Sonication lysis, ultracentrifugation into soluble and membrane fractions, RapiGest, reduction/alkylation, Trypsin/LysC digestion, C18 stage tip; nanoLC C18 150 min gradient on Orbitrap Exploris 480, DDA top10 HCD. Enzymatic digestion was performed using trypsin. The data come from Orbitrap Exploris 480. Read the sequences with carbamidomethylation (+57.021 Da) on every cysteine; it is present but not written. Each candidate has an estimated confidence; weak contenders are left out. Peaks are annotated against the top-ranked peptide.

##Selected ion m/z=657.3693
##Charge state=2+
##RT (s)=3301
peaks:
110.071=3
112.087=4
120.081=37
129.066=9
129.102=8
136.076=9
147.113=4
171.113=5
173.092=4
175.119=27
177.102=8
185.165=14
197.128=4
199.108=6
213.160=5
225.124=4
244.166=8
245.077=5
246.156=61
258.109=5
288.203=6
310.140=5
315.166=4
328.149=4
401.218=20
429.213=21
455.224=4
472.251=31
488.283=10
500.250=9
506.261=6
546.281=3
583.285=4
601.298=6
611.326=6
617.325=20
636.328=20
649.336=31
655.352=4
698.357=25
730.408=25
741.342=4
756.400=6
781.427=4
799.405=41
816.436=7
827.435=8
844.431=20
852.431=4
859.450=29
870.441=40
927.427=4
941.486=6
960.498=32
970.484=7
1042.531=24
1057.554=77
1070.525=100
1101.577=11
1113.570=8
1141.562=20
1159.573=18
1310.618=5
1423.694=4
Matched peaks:
185.165 a2
1101.577 y10
244.166 y2
129.102 y1-H2O
213.160 b2
147.113 y1
Call: VISDQEVSIVPK
Confidence: very likely
Mods: none; Precursor mass error: +0.2 ppm; Share of listed intensity explained: 5%; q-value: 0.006; Measured neutral mass: 1312.724 Da; Order not fixed by the main ion series: V1-I2, S3-V10